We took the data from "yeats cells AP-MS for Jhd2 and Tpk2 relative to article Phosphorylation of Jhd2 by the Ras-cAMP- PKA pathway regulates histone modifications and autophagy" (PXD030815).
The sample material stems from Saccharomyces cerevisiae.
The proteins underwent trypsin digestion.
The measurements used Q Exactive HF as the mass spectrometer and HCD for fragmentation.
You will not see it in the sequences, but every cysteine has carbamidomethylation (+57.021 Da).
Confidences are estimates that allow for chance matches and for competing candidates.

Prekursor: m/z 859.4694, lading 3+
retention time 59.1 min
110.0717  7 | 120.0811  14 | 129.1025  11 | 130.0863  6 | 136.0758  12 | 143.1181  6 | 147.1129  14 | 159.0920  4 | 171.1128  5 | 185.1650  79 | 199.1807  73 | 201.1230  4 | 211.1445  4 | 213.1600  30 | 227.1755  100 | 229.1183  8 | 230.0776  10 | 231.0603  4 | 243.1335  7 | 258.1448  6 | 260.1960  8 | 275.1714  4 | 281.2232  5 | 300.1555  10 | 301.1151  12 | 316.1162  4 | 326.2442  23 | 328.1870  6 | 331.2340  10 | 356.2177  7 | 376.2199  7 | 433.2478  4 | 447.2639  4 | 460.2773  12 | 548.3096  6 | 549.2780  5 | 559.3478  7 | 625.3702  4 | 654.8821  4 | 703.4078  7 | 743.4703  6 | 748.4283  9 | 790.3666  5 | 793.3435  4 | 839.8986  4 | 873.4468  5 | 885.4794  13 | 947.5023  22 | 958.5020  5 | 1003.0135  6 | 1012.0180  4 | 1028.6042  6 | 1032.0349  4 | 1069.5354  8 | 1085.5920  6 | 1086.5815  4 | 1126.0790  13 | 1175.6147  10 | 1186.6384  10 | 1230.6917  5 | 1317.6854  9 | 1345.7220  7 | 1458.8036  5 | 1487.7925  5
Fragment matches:
147.1129 y1 +K
260.1960 y2 +L
331.2340 y3 +A
460.2773 y4 +E
559.3478 y5 +V
743.4703 y7 +AL
1028.6042 y10 +GLD
1230.6917 y12 +TT
1345.7220 y13 +D
1458.8036 y14 +L
947.5023 y18²⁺
1012.0180 y19²⁺ +E
1069.5354 y20²⁺ +D
1126.0790 y21²⁺ +L
1175.6147 y22²⁺ +V
227.1755 b2 +IL
326.2442 b3 +V
129.1025 y1-H2O
130.0863 y1-NH3
1003.0135 y19-H2O²⁺
199.1807 a2
143.1181 internal GL-CO
171.1128 internal GL
185.1650 internal LV-CO
201.1230 internal LD-CO
213.1600 internal LV
229.1183 internal LD
300.1555 internal LDA
328.1870 internal VLD
549.2780 internal PSNHL
110.0717 imm H
Possible peptides: {"ILVLDEPSNHLDTTGLDALVEALK": 0.99}
Modified residues: none
Molecular formula: C114H190N28O39
Monoisotopic mass: 2575.3745 Da
Matched intensity: 71%
From protein: Protein GCN20 (GCN20, P43535)
Location: 671-694
Taxon: Saccharomyces cerevisiae
Neutral mass: 2575.386 Da
Peptide ends: one end was not made by the enzyme
Order not shown by the fragments: P7-H10, G15-D17, A18-L19